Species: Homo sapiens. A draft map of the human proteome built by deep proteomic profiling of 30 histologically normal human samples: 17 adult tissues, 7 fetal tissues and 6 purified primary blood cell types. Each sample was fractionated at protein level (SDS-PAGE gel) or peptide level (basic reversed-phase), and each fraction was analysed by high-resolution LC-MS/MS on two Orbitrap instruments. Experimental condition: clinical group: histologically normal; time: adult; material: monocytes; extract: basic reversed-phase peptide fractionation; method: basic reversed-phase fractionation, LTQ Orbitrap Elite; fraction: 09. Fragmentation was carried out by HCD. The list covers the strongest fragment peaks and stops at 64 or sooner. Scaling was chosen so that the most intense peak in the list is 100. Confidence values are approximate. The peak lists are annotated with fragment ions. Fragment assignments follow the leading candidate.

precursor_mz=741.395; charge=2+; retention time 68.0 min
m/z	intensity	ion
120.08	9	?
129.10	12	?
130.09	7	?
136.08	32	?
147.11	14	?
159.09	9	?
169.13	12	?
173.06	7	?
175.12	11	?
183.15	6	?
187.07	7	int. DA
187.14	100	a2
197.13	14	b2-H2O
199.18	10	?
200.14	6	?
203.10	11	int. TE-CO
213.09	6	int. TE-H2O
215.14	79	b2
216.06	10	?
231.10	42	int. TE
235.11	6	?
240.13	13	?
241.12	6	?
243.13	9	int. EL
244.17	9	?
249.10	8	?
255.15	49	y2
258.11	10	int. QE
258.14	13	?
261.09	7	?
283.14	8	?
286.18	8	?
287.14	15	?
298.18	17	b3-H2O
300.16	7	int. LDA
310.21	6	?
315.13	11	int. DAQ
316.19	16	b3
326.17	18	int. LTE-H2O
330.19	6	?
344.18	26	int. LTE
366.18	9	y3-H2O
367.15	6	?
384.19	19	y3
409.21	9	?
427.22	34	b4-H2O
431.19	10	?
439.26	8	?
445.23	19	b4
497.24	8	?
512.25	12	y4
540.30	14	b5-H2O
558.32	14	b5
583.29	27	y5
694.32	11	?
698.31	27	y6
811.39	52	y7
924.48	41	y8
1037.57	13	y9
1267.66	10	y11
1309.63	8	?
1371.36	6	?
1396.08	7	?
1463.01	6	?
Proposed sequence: TLTELILDAQEHV [99%]
Mods: none | Calculated mass: 1480.7773 Da | Observed mass: 1480.775 Da